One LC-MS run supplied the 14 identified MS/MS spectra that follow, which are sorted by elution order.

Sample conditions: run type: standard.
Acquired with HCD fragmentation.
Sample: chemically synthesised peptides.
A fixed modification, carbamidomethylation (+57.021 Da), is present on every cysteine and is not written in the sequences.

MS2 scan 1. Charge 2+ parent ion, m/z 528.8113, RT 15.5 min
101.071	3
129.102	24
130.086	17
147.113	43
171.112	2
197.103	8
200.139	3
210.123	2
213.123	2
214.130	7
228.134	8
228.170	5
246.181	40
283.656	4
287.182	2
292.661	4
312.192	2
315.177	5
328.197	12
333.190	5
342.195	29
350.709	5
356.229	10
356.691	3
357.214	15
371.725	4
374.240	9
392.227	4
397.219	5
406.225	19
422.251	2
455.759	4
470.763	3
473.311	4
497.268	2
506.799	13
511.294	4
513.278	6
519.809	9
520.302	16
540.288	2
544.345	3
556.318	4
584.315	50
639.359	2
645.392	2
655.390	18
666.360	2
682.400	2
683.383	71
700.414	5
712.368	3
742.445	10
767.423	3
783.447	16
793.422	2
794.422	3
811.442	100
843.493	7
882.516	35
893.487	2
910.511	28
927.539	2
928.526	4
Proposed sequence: GRTPTAVQVK - very strong
PTMs: none; Calculated mass: 1055.6087 Da; Backbone bonds with an ion: 8 of 9; Precursor neutral mass: 1055.608 Da
Peak labels: 147.113 = y1, 246.181 = y2, 374.240 = y3, 473.311 = y4, 544.345 = y5, 645.392 = y6, 742.445 = y7, 371.725 = y7^2+, 843.493 = y8, 422.251 = y8^2+, 214.130 = b2, 315.177 = b3, 513.278 = b5, 584.315 = b6, 292.661 = b6^2+, 683.383 = b7, 342.195 = b7^2+, 811.442 = b8, 406.225 = b8^2+, 910.511 = b9, 455.759 = b9^2+, 129.102 = y1-H2O, 130.086 = y1-NH3, 228.170 = y2-H2O, 356.229 = y3-H2O, 357.214 = y3-NH3, 197.103 = b2-NH3, 283.656 = b6-H2O^2+, 666.360 = b7-NH3, 333.190 = b7-H2O^2+, 794.422 = b8-NH3, 397.219 = b8-H2O^2+, 893.487 = b9-NH3, 287.182 = a3, 556.318 = a6, 655.390 = a7, 783.447 = a8, 882.516 = a9, 519.809 = p-H2O^2+, 520.302 = p-NH3^2+, 171.112 = int AV, 200.139 = int VQ-CO, 228.134 = int VQ, 497.268 = int PTAVQ, 101.071 = immonium Q

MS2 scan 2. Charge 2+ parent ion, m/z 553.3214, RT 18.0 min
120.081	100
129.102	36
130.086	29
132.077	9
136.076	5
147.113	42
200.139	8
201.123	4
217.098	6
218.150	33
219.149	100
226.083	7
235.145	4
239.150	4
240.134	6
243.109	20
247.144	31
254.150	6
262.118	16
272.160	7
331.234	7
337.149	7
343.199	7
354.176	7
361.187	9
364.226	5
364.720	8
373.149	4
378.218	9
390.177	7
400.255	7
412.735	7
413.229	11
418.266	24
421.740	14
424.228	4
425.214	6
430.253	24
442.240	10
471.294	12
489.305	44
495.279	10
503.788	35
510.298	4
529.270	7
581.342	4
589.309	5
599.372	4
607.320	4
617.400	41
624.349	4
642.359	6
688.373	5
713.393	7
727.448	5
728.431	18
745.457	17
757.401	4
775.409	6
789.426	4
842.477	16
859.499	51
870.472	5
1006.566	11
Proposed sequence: VFNQKASLAK - very strong
PTMs: none; Calculated mass: 1104.6291 Da; Backbone bonds with an ion: 9 of 9; Precursor neutral mass: 1104.628 Da
Peak labels: 147.113 = y1, 218.150 = y2, 331.234 = y3, 418.266 = y4, 489.305 = y5, 617.400 = y6, 745.457 = y7, 859.499 = y8, 430.253 = y8^2+, 1006.566 = y9, 503.788 = y9^2+, 247.144 = b2, 361.187 = b3, 688.373 = b6, 775.409 = b7, 129.102 = y1-H2O, 130.086 = y1-NH3, 200.139 = y2-H2O, 201.123 = y2-NH3, 400.255 = y4-H2O, 471.294 = y5-H2O, 727.448 = y7-H2O, 728.431 = y7-NH3, 364.226 = y7-H2O^2+, 364.720 = y7-NH3^2+, 842.477 = y8-NH3, 421.740 = y8-NH3^2+, 495.279 = y9-NH3^2+, 757.401 = b7-H2O, 219.149 = a2, 243.109 = int NQ, 254.150 = int ASL-H2O, 262.118 = int FN, 272.160 = int ASL, 343.199 = int ASLA, 390.177 = int FNQ, 442.240 = int NQKA, 120.081 = immonium F

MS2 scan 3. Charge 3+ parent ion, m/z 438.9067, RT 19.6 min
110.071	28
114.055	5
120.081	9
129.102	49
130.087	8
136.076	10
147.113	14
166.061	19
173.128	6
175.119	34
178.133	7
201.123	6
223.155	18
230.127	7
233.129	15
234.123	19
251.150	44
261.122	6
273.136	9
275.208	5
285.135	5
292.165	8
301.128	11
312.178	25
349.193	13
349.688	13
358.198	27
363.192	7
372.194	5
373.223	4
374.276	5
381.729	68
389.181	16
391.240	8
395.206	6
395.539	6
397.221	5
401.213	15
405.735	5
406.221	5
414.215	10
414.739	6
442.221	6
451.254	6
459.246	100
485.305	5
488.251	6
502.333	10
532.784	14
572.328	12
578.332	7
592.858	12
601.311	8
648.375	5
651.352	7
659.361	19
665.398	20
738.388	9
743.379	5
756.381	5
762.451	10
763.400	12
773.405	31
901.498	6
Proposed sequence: LHYKNSIFHR - very strong
PTMs: none; Calculated mass: 1313.6993 Da; Backbone bonds with an ion: 9 of 9; Precursor neutral mass: 1313.698 Da
Peak labels: 175.119 = y1, 312.178 = y2, 459.246 = y3, 230.127 = y3^2+, 572.328 = y4, 659.361 = y5, 773.405 = y6, 901.498 = y7, 451.254 = y7^2+, 532.784 = y8^2+, 601.311 = y9^2+, 401.213 = y9^3+, 251.150 = b2, 414.215 = b3, 743.379 = b6, 372.194 = b6^2+, 442.221 = y3-NH3, 756.381 = y6-NH3, 363.192 = b6-H2O^2+, 223.155 = a2, 173.128 = int SI-CO, 201.123 = int SI, 273.136 = int HY-CO, 285.135 = int FH, 292.165 = int YK, 301.128 = int HY, 110.071 = immonium H, 120.081 = immonium F, 136.076 = immonium Y

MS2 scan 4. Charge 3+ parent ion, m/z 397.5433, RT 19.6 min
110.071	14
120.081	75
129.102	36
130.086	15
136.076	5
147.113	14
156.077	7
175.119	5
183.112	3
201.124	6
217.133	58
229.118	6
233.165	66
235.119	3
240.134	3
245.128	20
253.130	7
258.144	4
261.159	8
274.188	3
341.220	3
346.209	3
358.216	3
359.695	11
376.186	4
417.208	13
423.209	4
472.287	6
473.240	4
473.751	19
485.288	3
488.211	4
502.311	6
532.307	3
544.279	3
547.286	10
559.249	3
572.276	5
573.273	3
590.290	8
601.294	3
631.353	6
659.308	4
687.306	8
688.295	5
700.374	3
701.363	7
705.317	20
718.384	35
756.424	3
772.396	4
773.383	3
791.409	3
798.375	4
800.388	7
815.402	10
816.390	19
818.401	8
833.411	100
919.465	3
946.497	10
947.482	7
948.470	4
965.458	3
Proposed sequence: PFIDSERAQK - very strong
PTMs: none; Calculated mass: 1189.6091 Da; Backbone bonds with an ion: 8 of 9; Precursor neutral mass: 1189.608 Da
Peak labels: 147.113 = y1, 346.209 = y3, 502.311 = y4, 631.353 = y5, 718.384 = y6, 359.695 = y6^2+, 833.411 = y7, 417.208 = y7^2+, 946.497 = y8, 473.751 = y8^2+, 547.286 = y9^2+, 245.128 = b2, 358.216 = b3, 473.240 = b4, 423.209 = b7^2+, 129.102 = y1-H2O, 130.086 = y1-NH3, 258.144 = y2-NH3, 485.288 = y4-NH3, 700.374 = y6-H2O, 701.363 = y6-NH3, 815.402 = y7-H2O, 816.390 = y7-NH3, 217.133 = a2, 201.124 = int ID-CO, 229.118 = int ID, 233.165 = int FI-CO, 261.159 = int FI, 376.186 = int FID, 488.211 = int DSER, 120.081 = immonium F

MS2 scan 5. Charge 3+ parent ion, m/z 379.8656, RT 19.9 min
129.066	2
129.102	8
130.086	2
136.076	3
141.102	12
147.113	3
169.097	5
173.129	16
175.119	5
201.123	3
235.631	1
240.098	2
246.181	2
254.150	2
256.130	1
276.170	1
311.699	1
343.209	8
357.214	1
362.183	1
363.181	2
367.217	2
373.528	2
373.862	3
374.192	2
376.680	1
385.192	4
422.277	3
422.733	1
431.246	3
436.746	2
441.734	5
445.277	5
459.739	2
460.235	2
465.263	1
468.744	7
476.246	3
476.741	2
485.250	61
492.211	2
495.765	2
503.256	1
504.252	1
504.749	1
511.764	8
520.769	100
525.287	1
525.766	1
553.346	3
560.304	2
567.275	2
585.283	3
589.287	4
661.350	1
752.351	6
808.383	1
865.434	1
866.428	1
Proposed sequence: PASLYSRGMR - very strong
PTMs: none; Calculated mass: 1136.5761 Da; Backbone bonds with an ion: 6 of 9; Precursor neutral mass: 1136.575 Da
Peak labels: 175.119 = y1, 363.181 = y3, 385.192 = y6^2+, 441.734 = y7^2+, 485.250 = y8^2+, 520.769 = y9^2+, 169.097 = b2, 256.130 = b3, 589.287 = y5-NH3, 752.351 = y6-NH3, 376.680 = y6-NH3^2+, 865.434 = y7-NH3, 476.246 = y8-H2O^2+, 476.741 = y8-NH3^2+, 511.764 = y9-H2O^2+, 141.102 = a2, 373.862 = p-H2O^3+, 374.192 = p-NH3^3+, 173.129 = int SL-CO, 201.123 = int SL, 136.076 = immonium Y

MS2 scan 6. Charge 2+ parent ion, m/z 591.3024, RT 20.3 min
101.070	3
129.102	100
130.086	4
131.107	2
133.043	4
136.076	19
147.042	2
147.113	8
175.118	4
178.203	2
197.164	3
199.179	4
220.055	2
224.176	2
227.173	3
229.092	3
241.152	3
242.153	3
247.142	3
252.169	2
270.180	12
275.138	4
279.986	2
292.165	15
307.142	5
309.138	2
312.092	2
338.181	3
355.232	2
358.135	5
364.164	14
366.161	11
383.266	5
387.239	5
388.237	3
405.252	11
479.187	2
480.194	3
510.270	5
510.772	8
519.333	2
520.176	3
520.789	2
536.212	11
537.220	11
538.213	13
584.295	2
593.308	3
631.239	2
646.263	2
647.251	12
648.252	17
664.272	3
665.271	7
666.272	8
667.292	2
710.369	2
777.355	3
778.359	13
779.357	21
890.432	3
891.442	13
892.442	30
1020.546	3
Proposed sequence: YKLIQGDGCK - very strong
PTMs: only the fixed ones; Calculated mass: 1180.5910 Da; Backbone bonds with an ion: 8 of 9; Precursor neutral mass: 1180.590 Da
Peak labels: 147.113 = y1, 307.142 = y2, 364.164 = y3, 479.187 = y4, 536.212 = y5, 664.272 = y6, 777.355 = y7, 890.432 = y8, 292.165 = b2, 405.252 = b3, 129.102 = y1-H2O, 130.086 = y1-NH3, 646.263 = y6-H2O, 647.251 = y6-NH3, 275.138 = b2-NH3, 387.239 = b3-H2O, 355.232 = int LIQ, 358.135 = int QGDG, 101.070 = immonium Q, 133.043 = immonium C(cam), 136.076 = immonium Y

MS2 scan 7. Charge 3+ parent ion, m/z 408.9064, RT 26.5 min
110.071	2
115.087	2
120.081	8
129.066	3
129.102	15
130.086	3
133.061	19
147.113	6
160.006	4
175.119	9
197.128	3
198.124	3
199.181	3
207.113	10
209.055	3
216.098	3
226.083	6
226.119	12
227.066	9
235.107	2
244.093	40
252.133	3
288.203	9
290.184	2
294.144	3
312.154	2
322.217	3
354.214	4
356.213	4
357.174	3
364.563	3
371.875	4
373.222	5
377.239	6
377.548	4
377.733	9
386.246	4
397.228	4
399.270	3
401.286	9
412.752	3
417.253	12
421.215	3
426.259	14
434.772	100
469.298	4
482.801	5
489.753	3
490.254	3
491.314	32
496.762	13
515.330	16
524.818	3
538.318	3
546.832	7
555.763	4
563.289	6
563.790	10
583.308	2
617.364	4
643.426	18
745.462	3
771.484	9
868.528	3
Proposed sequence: DQLPQKNLLR - very strong
PTMs: none; Calculated mass: 1223.6986 Da; Backbone bonds with an ion: 8 of 9; Precursor neutral mass: 1223.697 Da
Peak labels: 175.119 = y1, 288.203 = y2, 401.286 = y3, 515.330 = y4, 643.426 = y5, 322.217 = y5^2+, 771.484 = y6, 386.246 = y6^2+, 868.528 = y7, 434.772 = y7^2+, 290.184 = y7^3+, 491.314 = y8^2+, 244.093 = b2, 357.174 = b3, 377.733 = y6-NH3^2+, 426.259 = y7-NH3^2+, 482.801 = y8-NH3^2+, 546.832 = y9-NH3^2+, 226.083 = b2-H2O, 227.066 = b2-NH3, 216.098 = a2, 198.124 = int PQ-CO, 226.119 = int PQ, 354.214 = int PQK

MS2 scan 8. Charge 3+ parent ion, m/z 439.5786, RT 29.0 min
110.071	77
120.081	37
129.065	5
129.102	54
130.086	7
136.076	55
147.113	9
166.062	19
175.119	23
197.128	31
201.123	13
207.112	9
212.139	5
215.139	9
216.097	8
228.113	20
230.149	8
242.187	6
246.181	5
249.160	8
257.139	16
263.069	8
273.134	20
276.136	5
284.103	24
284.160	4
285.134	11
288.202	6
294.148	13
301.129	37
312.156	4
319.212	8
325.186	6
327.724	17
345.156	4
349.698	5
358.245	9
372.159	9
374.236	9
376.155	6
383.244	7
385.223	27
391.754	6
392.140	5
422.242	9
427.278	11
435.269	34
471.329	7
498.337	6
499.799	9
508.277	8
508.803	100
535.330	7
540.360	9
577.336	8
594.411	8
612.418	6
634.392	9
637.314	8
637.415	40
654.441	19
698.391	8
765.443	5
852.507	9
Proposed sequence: YHFSQPIRLR - very strong
PTMs: none; Calculated mass: 1315.7149 Da; Backbone bonds with an ion: 7 of 9; Precursor neutral mass: 1315.714 Da
Peak labels: 175.119 = y1, 288.202 = y2, 654.441 = y5, 327.724 = y5^2+, 391.754 = y6^2+, 435.269 = y7^2+, 508.803 = y8^2+, 577.336 = y9^2+, 385.223 = y9^3+, 301.129 = b2, 427.278 = y3-NH3, 540.360 = y4-NH3, 637.415 = y5-NH3, 319.212 = y5-NH3^2+, 383.244 = y6-NH3^2+, 852.507 = y7-NH3, 499.799 = y8-H2O^2+, 372.159 = b6-NH3^2+, 273.134 = a2, 216.097 = int SQ, 257.139 = int HF-CO, 285.134 = int HF, 110.071 = immonium H, 120.081 = immonium F, 136.076 = immonium Y

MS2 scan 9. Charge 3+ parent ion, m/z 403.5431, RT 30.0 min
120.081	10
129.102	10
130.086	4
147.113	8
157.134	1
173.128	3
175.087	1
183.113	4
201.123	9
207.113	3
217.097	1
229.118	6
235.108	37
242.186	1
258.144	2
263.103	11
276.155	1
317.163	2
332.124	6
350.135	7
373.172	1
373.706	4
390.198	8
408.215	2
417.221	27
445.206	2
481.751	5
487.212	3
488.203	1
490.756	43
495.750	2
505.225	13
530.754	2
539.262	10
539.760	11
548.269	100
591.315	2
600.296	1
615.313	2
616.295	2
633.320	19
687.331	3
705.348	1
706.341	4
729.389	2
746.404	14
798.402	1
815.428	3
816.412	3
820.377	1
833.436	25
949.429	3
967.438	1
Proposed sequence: IDFSLKDNEK - very strong
PTMs: none; Calculated mass: 1207.6085 Da; Backbone bonds with an ion: 9 of 9; Precursor neutral mass: 1207.607 Da
Peak labels: 147.113 = y1, 276.155 = y2, 390.198 = y3, 505.225 = y4, 633.320 = y5, 317.163 = y5^2+, 746.404 = y6, 373.706 = y6^2+, 833.436 = y7, 417.221 = y7^2+, 490.756 = y8^2+, 548.269 = y9^2+, 229.118 = b2, 129.102 = y1-H2O, 130.086 = y1-NH3, 258.144 = y2-H2O, 373.172 = y3-NH3, 487.212 = y4-H2O, 488.203 = y4-NH3, 615.313 = y5-H2O, 616.295 = y5-NH3, 815.428 = y7-H2O, 816.412 = y7-NH3, 408.215 = y7-H2O^2+, 481.751 = y8-H2O^2+, 539.262 = y9-H2O^2+, 539.760 = y9-NH3^2+, 445.206 = b4-H2O, 201.123 = a2, 207.113 = int FS-CO, 217.097 = int FS-H2O, 235.108 = int FS, 242.186 = int LK, 263.103 = int DF, 332.124 = int DFS-H2O, 350.135 = int DFS, 120.081 = immonium F

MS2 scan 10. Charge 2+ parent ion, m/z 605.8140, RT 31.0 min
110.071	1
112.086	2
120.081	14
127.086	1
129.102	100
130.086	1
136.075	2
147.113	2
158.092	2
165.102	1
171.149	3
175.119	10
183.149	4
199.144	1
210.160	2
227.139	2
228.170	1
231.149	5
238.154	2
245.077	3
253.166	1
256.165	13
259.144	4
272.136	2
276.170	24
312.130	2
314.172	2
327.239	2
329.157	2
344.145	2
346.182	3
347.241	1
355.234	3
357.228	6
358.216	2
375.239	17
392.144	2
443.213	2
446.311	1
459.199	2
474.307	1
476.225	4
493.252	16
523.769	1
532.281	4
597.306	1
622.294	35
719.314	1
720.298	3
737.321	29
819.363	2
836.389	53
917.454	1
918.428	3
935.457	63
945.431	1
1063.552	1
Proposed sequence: FKVVDEFGNR - very strong
PTMs: none; Calculated mass: 1209.6142 Da; Backbone bonds with an ion: 8 of 9; Precursor neutral mass: 1209.613 Da
Peak labels: 175.119 = y1, 346.182 = y3, 493.252 = y4, 622.294 = y5, 737.321 = y6, 836.389 = y7, 935.457 = y8, 1063.552 = y9, 532.281 = y9^2+, 276.170 = b2, 375.239 = b3, 474.307 = b4, 158.092 = y1-NH3, 272.136 = y2-NH3, 329.157 = y3-NH3, 476.225 = y4-NH3, 719.314 = y6-H2O, 720.298 = y6-NH3, 819.363 = y7-NH3, 917.454 = y8-H2O, 918.428 = y8-NH3, 523.769 = y9-NH3^2+, 259.144 = b2-NH3, 357.228 = b3-H2O, 358.216 = b3-NH3, 347.241 = a3, 446.311 = a4, 597.306 = p-NH3^2+, 171.149 = int VV-CO, 199.144 = int VV, 228.170 = int KV, 245.077 = int DE, 314.172 = int VVD, 327.239 = int KVV, 344.145 = int VDE, 392.144 = int DEF, 443.213 = int VVDE, 112.086 = immonium R-NH3, 120.081 = immonium F

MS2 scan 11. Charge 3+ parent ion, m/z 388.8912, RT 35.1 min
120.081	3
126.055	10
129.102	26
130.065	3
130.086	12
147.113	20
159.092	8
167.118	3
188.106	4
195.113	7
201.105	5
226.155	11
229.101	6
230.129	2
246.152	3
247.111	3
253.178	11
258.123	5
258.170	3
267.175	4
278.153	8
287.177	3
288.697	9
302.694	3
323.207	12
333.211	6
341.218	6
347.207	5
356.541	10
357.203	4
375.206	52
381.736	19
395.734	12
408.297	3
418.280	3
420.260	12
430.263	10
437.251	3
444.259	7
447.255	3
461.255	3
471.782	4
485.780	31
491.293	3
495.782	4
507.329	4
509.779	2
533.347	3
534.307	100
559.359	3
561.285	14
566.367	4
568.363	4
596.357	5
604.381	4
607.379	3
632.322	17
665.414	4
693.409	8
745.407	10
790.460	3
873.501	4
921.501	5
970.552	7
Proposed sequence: PPPKIAWPMK - very strong
PTMs: none; Calculated mass: 1163.6525 Da; Backbone bonds with an ion: 9 of 9; Precursor neutral mass: 1163.652 Da
Peak labels: 147.113 = y1, 278.153 = y2, 375.206 = y3, 188.106 = y3^2+, 561.285 = y4, 632.322 = y5, 745.407 = y6, 873.501 = y7, 437.251 = y7^2+, 970.552 = y8, 485.780 = y8^2+, 534.307 = y9^2+, 356.541 = y9^3+, 195.113 = b2, 420.260 = b4, 533.347 = b5, 267.175 = b5^2+, 604.381 = b6, 302.694 = b6^2+, 790.460 = b7, 395.734 = b7^2+, 444.259 = b8^2+, 509.779 = b9^2+, 129.102 = y1-H2O, 130.086 = y1-NH3, 258.170 = b5-H2O^2+, 167.118 = a2, 201.105 = int PM-CO, 226.155 = int PK, 229.101 = int PM, 230.129 = int AW-CO, 258.123 = int AW, 323.207 = int PPK, 507.329 = int PPKIA, 596.357 = int PKIAW, 693.409 = int PPKIAW, 159.092 = immonium W

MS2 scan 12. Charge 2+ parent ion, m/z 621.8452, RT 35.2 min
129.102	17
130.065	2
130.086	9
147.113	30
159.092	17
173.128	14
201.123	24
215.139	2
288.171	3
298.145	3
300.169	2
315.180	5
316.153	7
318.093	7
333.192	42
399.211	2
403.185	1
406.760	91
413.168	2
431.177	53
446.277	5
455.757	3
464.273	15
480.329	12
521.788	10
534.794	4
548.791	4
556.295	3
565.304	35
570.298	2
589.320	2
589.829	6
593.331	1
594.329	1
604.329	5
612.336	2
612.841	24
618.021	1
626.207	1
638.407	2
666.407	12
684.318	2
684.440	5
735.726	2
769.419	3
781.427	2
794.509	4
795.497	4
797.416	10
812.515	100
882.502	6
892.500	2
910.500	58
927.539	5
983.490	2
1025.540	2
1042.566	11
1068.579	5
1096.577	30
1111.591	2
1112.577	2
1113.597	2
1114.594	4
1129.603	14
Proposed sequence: LSDDPRIIWK - very strong
PTMs: none; Calculated mass: 1241.6768 Da; Backbone bonds with an ion: 7 of 9; Precursor neutral mass: 1241.676 Da
Peak labels: 147.113 = y1, 333.192 = y2, 446.277 = y3, 812.515 = y6, 406.760 = y6^2+, 927.539 = y7, 464.273 = y7^2+, 1042.566 = y8, 521.788 = y8^2+, 1129.603 = y9, 565.304 = y9^2+, 201.123 = b2, 316.153 = b3, 431.177 = b4, 797.416 = b7, 399.211 = b7^2+, 910.500 = b8, 455.757 = b8^2+, 1096.577 = b9, 548.791 = b9^2+, 129.102 = y1-H2O, 130.086 = y1-NH3, 315.180 = y2-H2O, 1025.540 = y8-NH3, 1111.591 = y9-H2O, 1112.577 = y9-NH3, 556.295 = y9-H2O^2+, 413.168 = b4-H2O, 173.128 = a2, 403.185 = a4, 769.419 = a7, 882.502 = a8, 1068.579 = a9, 612.841 = p-H2O^2+, 300.169 = int IW, 318.093 = int SDD, 480.329 = int PRII, 666.407 = int PRIIW, 159.092 = immonium W

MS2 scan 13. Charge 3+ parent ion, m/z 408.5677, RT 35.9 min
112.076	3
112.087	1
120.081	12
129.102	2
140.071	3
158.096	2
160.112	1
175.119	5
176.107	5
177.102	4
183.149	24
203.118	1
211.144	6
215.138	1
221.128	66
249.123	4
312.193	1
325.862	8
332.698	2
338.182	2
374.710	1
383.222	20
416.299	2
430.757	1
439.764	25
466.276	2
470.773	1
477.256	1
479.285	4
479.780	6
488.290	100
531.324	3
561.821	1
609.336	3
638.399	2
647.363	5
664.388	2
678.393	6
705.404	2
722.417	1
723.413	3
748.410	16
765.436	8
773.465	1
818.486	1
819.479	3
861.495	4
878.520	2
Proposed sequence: TFPITGLRYR - very strong
PTMs: none; Calculated mass: 1222.6822 Da; Backbone bonds with an ion: 7 of 9; Precursor neutral mass: 1222.681 Da
Peak labels: 175.119 = y1, 338.182 = y2, 664.388 = y5, 332.698 = y5^2+, 765.436 = y6, 383.222 = y6^2+, 878.520 = y7, 439.764 = y7^2+, 488.290 = y8^2+, 325.862 = y8^3+, 561.821 = y9^2+, 249.123 = b2, 477.256 = y3-NH3, 647.363 = y5-NH3, 748.410 = y6-NH3, 374.710 = y6-NH3^2+, 861.495 = y7-NH3, 430.757 = y7-H2O^2+, 479.285 = y8-H2O^2+, 479.780 = y8-NH3^2+, 221.128 = a2, 183.149 = int PI-CO, 211.144 = int PI, 215.138 = int IT, 312.193 = int PIT, 638.399 = int PITGLR, 112.087 = immonium R-NH3, 120.081 = immonium F

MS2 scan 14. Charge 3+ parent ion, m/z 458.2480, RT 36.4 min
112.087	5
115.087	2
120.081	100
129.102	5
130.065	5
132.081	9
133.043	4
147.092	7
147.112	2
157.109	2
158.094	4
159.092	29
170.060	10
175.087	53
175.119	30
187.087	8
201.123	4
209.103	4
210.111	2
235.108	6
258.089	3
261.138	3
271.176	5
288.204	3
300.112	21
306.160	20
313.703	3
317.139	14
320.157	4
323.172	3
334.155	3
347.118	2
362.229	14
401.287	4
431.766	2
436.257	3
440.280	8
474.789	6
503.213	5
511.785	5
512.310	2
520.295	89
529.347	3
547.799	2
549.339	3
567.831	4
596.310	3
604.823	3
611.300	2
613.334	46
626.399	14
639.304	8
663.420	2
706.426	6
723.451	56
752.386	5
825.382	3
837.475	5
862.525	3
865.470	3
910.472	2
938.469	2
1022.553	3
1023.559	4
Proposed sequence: FWCRPPQILR - very strong
PTMs: only the fixed ones; Calculated mass: 1371.7234 Da; Backbone bonds with an ion: 9 of 9; Precursor neutral mass: 1371.722 Da
Peak labels: 175.119 = y1, 288.204 = y2, 401.287 = y3, 529.347 = y4, 626.399 = y5, 313.703 = y5^2+, 723.451 = y6, 362.229 = y6^2+, 440.280 = y7^2+, 520.295 = y8^2+, 613.334 = y9^2+, 334.155 = b2, 157.109 = y1-H2O, 158.094 = y1-NH3, 271.176 = y2-NH3, 706.426 = y6-NH3, 862.525 = y7-NH3, 431.766 = y7-NH3^2+, 1022.553 = y8-NH3, 511.785 = y8-NH3^2+, 604.823 = y9-NH3^2+, 306.160 = a2, 317.139 = int CR, 323.172 = int PPQ, 347.118 = int WC, 436.257 = int PPQI, 549.339 = int PPQIL, 112.087 = immonium R-NH3, 120.081 = immonium F, 133.043 = immonium C(cam), 159.092 = immonium W, 1023.559 = y8-NH3 13C